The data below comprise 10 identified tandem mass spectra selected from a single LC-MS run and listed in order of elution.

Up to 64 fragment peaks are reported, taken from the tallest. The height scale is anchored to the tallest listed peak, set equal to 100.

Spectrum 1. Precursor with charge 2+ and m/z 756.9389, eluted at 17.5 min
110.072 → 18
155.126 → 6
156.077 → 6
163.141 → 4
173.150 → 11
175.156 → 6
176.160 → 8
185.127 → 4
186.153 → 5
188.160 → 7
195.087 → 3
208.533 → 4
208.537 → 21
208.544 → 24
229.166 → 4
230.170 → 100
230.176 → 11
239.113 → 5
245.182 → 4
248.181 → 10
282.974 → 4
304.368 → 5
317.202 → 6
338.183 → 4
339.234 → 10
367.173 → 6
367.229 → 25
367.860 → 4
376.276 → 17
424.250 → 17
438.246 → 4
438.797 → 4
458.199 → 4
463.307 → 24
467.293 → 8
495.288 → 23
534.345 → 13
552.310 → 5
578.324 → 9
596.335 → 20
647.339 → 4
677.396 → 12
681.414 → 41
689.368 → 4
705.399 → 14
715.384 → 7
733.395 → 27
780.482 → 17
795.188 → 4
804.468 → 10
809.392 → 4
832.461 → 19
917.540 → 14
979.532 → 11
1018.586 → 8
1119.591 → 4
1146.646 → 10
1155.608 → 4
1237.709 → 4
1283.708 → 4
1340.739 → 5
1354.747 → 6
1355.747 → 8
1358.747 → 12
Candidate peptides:
* [+229.1629]-HGATHVFASK[+229.1629] (0.99)
PTMs: a TMT 6/10/11-plex tag on the N-terminus and a TMT 6/10/11-plex tag on K10; Mass error: +1.2 ppm; Cleavages seen: 9 of 9; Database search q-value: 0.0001
Annotated peaks: 376.276: y1 | 463.307: y2 | 534.345: y3 | 681.414: y4 | 780.482: y5 | 917.540: y6 | 1018.586: y7 | 1146.646: y9 | 367.229: b1 | 424.250: b2 | 495.288: b3 | 596.335: b4 | 733.395: b5 | 832.461: b6 | 979.532: b7 | 578.324: b4-H2O | 715.384: b5-H2O | 1119.591: b9-H2O | 339.234: a1 | 467.293: a3 | 705.399: a5 | 804.468: a6 | 239.113: int TH | 338.183: int THV | 367.173: int GATH | 110.072: immonium H | 230.170: tag ion

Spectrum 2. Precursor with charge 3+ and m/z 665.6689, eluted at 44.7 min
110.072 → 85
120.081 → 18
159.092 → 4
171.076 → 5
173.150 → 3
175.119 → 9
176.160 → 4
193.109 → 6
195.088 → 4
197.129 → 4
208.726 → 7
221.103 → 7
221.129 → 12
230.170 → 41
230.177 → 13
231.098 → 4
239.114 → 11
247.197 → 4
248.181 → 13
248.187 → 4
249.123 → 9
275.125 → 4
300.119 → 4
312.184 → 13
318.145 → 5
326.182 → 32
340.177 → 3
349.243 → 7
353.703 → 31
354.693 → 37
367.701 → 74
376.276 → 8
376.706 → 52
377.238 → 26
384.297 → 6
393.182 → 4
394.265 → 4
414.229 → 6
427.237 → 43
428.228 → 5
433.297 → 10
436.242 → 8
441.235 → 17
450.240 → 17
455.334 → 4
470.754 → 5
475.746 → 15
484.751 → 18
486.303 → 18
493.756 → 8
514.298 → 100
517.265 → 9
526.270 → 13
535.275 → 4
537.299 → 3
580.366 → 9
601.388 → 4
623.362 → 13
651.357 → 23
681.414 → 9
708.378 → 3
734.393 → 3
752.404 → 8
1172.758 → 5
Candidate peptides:
* [+229.1629]-C[+57.0215]HGSGGSQQWTFGK[+229.1629] (0.90)
PTMs: a TMT 6/10/11-plex tag on the N-terminus, carbamidomethylation on C1 and a TMT 6/10/11-plex tag on K14; Mass error: +0.7 ppm; Cleavages seen: 5 of 13; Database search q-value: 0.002; Taxon: Homo sapiens
Annotated peaks: 376.276: y1 | 433.297: y2 | 580.366: y3 | 681.414: y4 | 393.182: b6++ | 110.072: immonium H | 120.081: immonium F | 159.092: immonium W | 230.170: tag ion

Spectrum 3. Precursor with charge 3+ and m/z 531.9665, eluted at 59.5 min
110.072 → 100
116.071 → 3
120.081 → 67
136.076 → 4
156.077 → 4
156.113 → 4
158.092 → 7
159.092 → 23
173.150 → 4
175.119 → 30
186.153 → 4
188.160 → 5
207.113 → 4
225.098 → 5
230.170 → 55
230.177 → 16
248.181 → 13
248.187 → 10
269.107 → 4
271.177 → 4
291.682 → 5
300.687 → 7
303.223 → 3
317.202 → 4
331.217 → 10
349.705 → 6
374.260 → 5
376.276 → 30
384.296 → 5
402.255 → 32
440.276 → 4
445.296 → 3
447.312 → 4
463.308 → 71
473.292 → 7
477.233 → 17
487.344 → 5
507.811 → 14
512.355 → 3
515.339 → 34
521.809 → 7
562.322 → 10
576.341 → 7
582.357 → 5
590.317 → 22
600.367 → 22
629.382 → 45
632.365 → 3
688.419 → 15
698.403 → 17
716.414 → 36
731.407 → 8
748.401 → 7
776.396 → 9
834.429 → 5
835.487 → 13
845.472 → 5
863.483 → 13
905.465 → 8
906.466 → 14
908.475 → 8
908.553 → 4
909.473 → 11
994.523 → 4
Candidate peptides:
* [+229.1629]-TALNSFMHSK[+229.1629] (0.99)
PTMs: a TMT 6/10/11-plex tag on the N-terminus and a TMT 6/10/11-plex tag on K10; Mass error: +1.6 ppm; Cleavages seen: 9 of 9; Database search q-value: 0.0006; Taxon: Homo sapiens
Annotated peaks: 376.276: y1 | 463.308: y2 | 600.367: y3 | 300.687: y3++ | 731.407: y4 | 331.217: b1 | 402.255: b2 | 515.339: b3 | 629.382: b4 | 716.414: b5 | 863.483: b6 | 994.523: b7 | 445.296: y2-H2O | 582.357: y3-H2O | 291.682: y3-H2O++ | 698.403: b5-H2O | 845.472: b6-H2O | 303.223: a1 | 374.260: a2 | 487.344: a3 | 688.419: a5 | 835.487: a6 | 225.098: int HS | 269.107: int MH | 110.072: immonium H | 120.081: immonium F | 230.170: tag ion

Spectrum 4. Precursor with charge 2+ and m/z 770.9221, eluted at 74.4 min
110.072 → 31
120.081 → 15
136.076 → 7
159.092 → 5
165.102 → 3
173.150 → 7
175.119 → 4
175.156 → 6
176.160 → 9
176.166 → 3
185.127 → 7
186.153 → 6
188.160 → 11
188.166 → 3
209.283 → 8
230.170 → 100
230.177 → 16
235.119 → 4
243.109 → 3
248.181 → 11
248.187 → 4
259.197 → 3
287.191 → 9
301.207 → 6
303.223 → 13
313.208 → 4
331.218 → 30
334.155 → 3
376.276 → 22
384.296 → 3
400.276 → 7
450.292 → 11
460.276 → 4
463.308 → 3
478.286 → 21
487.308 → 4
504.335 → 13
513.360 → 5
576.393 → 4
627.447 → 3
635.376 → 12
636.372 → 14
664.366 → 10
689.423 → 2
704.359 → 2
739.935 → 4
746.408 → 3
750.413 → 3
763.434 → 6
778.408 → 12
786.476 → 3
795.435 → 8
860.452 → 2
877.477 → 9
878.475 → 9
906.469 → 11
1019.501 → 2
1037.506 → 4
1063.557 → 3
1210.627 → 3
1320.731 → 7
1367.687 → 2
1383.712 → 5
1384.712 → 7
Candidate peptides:
* [+229.1629]-TFWNQMQK[+229.1629] (0.99)
PTMs: a TMT 6/10/11-plex tag on the N-terminus and a TMT 6/10/11-plex tag on K8; Mass error: +1.5 ppm; Cleavages seen: 7 of 7; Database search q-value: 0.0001
Annotated peaks: 376.276: y1 | 504.335: y2 | 635.376: y3 | 763.434: y4 | 877.477: y5 | 1063.557: y6 | 1210.627: y7 | 331.218: b1 | 478.286: b2 | 664.366: b3 | 778.408: b4 | 906.469: b5 | 1037.506: b6 | 487.308: y2-NH3 | 746.408: y4-NH3 | 860.452: y5-NH3 | 460.276: b2-H2O | 1019.501: b6-H2O | 303.223: a1 | 450.292: a2 | 636.372: a3 | 750.413: a4 | 878.475: a5 | 120.081: immonium F | 159.092: immonium W | 230.170: tag ion

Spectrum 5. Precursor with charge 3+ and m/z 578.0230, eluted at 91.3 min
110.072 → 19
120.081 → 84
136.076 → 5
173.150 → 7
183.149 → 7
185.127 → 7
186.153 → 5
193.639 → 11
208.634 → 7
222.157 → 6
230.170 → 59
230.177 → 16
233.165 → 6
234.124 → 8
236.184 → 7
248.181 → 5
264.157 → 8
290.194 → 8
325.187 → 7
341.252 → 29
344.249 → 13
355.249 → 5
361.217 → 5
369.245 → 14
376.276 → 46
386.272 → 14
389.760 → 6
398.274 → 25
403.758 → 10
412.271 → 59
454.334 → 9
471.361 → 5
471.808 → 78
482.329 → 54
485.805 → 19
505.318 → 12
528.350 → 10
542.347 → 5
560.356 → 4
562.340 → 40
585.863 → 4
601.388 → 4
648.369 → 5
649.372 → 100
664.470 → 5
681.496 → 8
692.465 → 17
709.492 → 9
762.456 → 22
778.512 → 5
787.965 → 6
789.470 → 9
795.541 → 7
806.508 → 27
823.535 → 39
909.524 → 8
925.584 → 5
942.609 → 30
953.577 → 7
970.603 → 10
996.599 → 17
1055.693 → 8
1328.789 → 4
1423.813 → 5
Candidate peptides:
* [+229.1629]-RLPLNFLSGEK[+229.1629] (0.99)
PTMs: a TMT 6/10/11-plex tag on the N-terminus and a TMT 6/10/11-plex tag on K11; Mass error: +1.3 ppm; Cleavages seen: 8 of 10; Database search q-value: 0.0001; Taxon: Homo sapiens
Annotated peaks: 376.276: y1 | 505.318: y2 | 562.340: y3 | 649.372: y4 | 325.187: y4++ | 762.456: y5 | 909.524: y6 | 386.272: b1 | 193.639: b1++ | 709.492: b4 | 355.249: b4++ | 823.535: b5 | 412.271: b5++ | 970.603: b6 | 485.805: b6++ | 542.347: b7++ | 585.863: b8++ | 482.329: b2-NH3 | 290.194: b3-NH3++ | 692.465: b4-NH3 | 806.508: b5-NH3 | 403.758: b5-NH3++ | 953.577: b6-NH3 | 471.361: a2 | 681.496: a4 | 795.541: a5 | 942.609: a6 | 120.081: immonium F | 230.170: tag ion

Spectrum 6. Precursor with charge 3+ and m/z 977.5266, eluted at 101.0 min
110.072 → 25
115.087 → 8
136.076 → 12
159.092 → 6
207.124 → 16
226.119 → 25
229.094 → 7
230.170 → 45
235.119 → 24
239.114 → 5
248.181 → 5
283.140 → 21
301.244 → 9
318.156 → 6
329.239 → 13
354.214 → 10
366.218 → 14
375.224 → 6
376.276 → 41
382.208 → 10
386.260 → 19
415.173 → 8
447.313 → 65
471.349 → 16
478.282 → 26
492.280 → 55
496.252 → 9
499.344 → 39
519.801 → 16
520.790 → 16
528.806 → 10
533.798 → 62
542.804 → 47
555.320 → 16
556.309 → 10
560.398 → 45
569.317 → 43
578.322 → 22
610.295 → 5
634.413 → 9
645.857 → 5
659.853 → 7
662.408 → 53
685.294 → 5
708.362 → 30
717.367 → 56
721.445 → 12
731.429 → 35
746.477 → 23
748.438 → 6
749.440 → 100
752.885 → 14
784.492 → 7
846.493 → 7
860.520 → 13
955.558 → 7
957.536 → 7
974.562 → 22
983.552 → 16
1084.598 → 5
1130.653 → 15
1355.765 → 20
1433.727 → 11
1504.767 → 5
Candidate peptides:
* [+229.1629]-VGIYSPHTAYDAAPQGVNNWLAK[+229.1629] (0.99)
PTMs: a TMT 6/10/11-plex tag on the N-terminus and a TMT 6/10/11-plex tag on K23; Mass error: +3.0 ppm; Cleavages seen: 20 of 22; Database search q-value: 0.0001; Taxon: Homo sapiens
Annotated peaks: 376.276: y1 | 447.313: y2 | 560.398: y3 | 746.477: y4 | 860.520: y5 | 974.562: y6 | 1130.653: y8 | 1355.765: y10 | 329.239: b1 | 386.260: b2 | 499.344: b3 | 662.408: b4 | 749.440: b5 | 846.493: b6 | 983.552: b7 | 492.280: b7++ | 1084.598: b8 | 542.804: b8++ | 578.322: b9++ | 659.853: b10++ | 1433.727: b11 | 717.367: b11++ | 1504.767: b12 | 752.885: b12++ | 957.536: y6-NH3 | 528.806: y7-NH3++ | 731.429: b5-H2O | 533.798: b8-H2O++ | 569.317: b9-H2O++ | 708.362: b11-H2O++ | 301.244: a1 | 471.349: a3 | 634.413: a4 | 721.445: a5 | 955.558: a7 | 207.124: int PH-CO | 226.119: int PQ | 229.094: int NN | 235.119: int PH | 239.114: int HT | 283.140: int PQG | 382.208: int PQGV | 415.173: int NNW | 496.252: int PQGVN | 610.295: int PQGVNN | 685.294: int PHTAYD | 110.072: immonium H | 136.076: immonium Y | 159.092: immonium W | 230.170: tag ion

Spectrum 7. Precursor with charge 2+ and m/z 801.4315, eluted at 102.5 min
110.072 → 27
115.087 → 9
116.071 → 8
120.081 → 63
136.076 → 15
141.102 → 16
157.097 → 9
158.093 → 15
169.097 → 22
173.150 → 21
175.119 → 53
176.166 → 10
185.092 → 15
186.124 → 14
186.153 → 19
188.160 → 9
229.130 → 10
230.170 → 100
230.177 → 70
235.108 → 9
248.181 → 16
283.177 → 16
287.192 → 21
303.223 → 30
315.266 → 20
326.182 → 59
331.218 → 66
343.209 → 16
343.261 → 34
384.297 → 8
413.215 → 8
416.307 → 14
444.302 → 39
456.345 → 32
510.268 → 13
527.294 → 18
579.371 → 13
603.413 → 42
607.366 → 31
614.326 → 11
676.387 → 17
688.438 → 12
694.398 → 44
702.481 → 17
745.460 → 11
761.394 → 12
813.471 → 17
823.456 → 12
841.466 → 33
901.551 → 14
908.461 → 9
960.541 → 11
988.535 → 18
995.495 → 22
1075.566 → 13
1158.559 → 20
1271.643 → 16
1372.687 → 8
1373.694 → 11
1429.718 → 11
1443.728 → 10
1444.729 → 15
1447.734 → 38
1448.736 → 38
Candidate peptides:
* [+229.1629]-TLYSFFSPSPAR (0.99)
PTMs: a TMT 6/10/11-plex tag on the N-terminus; Mass error: +2.0 ppm; Cleavages seen: 9 of 11; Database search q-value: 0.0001; Taxon: Homo sapiens
Annotated peaks: 175.119: y1 | 343.209: y3 | 527.294: y5 | 614.326: y6 | 761.394: y7 | 908.461: y8 | 995.495: y9 | 1158.559: y10 | 1271.643: y11 | 331.218: b1 | 444.302: b2 | 607.366: b3 | 694.398: b4 | 841.466: b5 | 988.535: b6 | 1075.566: b7 | 158.093: y1-NH3 | 229.130: y2-NH3 | 326.182: y3-NH3 | 413.215: y4-NH3 | 510.268: y5-NH3 | 676.387: b4-H2O | 823.456: b5-H2O | 303.223: a1 | 416.307: a2 | 579.371: a3 | 813.471: a5 | 960.541: a6 | 141.102: int PA-CO | 157.097: int SP-CO | 169.097: int PA | 185.092: int SP | 235.108: int SF | 120.081: immonium F | 136.076: immonium Y | 230.170: tag ion

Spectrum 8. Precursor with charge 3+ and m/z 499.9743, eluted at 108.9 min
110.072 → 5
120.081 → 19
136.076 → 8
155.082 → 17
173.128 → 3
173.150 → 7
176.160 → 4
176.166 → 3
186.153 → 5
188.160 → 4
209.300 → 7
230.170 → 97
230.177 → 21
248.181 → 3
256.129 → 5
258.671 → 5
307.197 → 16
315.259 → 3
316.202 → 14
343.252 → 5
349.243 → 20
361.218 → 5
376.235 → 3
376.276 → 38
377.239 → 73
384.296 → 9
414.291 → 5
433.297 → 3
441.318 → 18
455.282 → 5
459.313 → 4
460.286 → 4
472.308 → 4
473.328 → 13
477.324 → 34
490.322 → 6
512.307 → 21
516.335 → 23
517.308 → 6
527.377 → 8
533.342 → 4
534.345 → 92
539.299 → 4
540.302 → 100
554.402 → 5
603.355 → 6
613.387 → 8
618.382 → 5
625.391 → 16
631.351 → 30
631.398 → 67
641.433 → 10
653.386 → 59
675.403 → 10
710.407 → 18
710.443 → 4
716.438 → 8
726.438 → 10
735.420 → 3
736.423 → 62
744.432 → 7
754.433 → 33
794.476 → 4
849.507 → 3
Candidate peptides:
* [+229.1629]-FYLTLPGTK[+229.1629] (0.99)
PTMs: a TMT 6/10/11-plex tag on the N-terminus and a TMT 6/10/11-plex tag on K9; Mass error: +0.1 ppm; Cleavages seen: 8 of 8; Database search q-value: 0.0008; Taxon: Homo sapiens
Annotated peaks: 376.276: y1 | 477.324: y2 | 534.345: y3 | 631.398: y4 | 316.202: y4++ | 377.239: b1 | 540.302: b2 | 653.386: b3 | 754.433: b4 | 459.313: y2-H2O | 516.335: y3-H2O | 258.671: y3-H2O++ | 613.387: y4-H2O | 307.197: y4-H2O++ | 736.423: b4-H2O | 849.507: b5-H2O | 349.243: a1 | 512.307: a2 | 625.391: a3 | 726.438: a4 | 155.082: int PG | 256.129: int PGT | 120.081: immonium F | 136.076: immonium Y | 230.170: tag ion

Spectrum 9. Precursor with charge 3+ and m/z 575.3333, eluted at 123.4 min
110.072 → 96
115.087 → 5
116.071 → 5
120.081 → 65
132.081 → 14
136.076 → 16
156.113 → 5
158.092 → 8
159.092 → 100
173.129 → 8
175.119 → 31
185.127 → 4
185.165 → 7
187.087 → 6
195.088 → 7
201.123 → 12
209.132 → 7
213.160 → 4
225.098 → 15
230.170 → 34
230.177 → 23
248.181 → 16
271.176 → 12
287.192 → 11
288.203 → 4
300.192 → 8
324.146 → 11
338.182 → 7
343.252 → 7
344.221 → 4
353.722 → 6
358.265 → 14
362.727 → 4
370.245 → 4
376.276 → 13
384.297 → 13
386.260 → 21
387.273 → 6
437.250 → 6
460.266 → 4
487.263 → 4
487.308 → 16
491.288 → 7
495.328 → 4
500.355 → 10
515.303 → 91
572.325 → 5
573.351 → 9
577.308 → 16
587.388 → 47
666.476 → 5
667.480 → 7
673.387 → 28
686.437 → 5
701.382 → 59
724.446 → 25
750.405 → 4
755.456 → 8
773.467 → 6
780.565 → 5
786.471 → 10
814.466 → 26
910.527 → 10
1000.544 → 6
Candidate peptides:
* [+229.1629]-GVEWLWHSIVIR (0.99)
PTMs: a TMT 6/10/11-plex tag on the N-terminus; Mass error: +0.5 ppm; Cleavages seen: 11 of 11; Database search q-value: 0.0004; Taxon: Homo sapiens
Annotated peaks: 175.119: y1 | 288.203: y2 | 387.273: y3 | 500.355: y4 | 587.388: y5 | 724.446: y6 | 362.727: y6++ | 910.527: y7 | 287.192: b1 | 386.260: b2 | 515.303: b3 | 701.382: b4 | 814.466: b5 | 1000.544: b6 | 158.092: y1-NH3 | 271.176: y2-NH3 | 370.245: y3-NH3 | 353.722: y6-H2O++ | 358.265: a2 | 487.308: a3 | 673.387: a4 | 786.471: a5 | 173.129: int SI-CO | 185.165: int IV-CO | 201.123: int SI | 213.160: int IV | 225.098: int HS | 300.192: int SIV | 324.146: int WH | 338.182: int HSI | 437.250: int HSIV | 110.072: immonium H | 159.092: immonium W | 230.170: tag ion

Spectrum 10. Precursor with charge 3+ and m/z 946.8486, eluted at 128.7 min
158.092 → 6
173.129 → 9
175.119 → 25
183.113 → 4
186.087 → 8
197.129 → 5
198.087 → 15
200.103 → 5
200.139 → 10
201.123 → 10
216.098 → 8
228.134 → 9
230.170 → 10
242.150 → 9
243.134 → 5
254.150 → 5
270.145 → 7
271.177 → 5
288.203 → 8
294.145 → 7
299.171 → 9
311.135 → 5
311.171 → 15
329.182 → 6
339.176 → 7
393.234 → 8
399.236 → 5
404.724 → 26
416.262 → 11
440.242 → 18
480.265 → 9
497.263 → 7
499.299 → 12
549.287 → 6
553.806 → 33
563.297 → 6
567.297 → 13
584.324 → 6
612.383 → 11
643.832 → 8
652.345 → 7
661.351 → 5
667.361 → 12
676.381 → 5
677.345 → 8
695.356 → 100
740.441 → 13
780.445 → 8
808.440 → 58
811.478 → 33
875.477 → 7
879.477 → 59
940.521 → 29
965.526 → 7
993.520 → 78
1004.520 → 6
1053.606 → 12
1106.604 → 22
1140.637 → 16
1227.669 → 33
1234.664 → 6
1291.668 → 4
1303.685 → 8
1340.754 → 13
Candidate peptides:
* [+229.1629]-YSSQLANLQSLLSSLEAQLM[+15.9949]QIR (0.99)
PTMs: a TMT 6/10/11-plex tag on the N-terminus and oxidation on M20; Mass error: +2.8 ppm; Cleavages seen: 17 of 22; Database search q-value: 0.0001; Taxon: Homo sapiens
Annotated peaks: 175.119: y1 | 288.203: y2 | 416.262: y3 | 563.297: y4 | 676.381: y5 | 875.477: y7 | 1004.520: y8 | 1291.668: y11 | 393.234: b1 | 480.265: b2 | 567.297: b3 | 695.356: b4 | 808.440: b5 | 879.477: b6 | 993.520: b7 | 1106.604: b8 | 1234.664: b9 | 158.092: y1-NH3 | 271.177: y2-NH3 | 399.236: y3-NH3 | 499.299: y4-CH4SO | 612.383: y5-CH4SO | 740.441: y6-CH4SO | 811.478: y7-CH4SO | 940.521: y8-CH4SO | 1053.606: y9-CH4SO | 1140.637: y10-CH4SO | 1227.669: y11-CH4SO | 1340.754: y12-CH4SO | 549.287: b3-H2O | 677.345: b4-H2O | 1303.685: b10-H2O | 667.361: a4 | 780.445: a5 | 965.526: a7 | 173.129: int SL-CO | 183.113: int SL-H2O | 186.087: int AN | 198.087: int SQ-H2O | 200.103: int AQ | 200.139: int NL-CO | 201.123: int SL | 216.098: int SQ | 228.134: int NL | 242.150: int QL | 243.134: int LE | 299.171: int LAN | 311.171: int SQL-H2O | 329.182: int SQL | 230.170: tag ion

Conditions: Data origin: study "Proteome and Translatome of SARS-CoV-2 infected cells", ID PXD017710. Material from Homo sapiens was analysed. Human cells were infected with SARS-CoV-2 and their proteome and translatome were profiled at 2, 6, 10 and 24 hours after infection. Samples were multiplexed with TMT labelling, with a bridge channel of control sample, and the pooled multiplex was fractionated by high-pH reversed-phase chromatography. Sample conditions: run type: fraction series; material: cells; fraction: 8. Protease used: trypsin. Mass spectrometer Q Exactive HF, fragmentation HCD.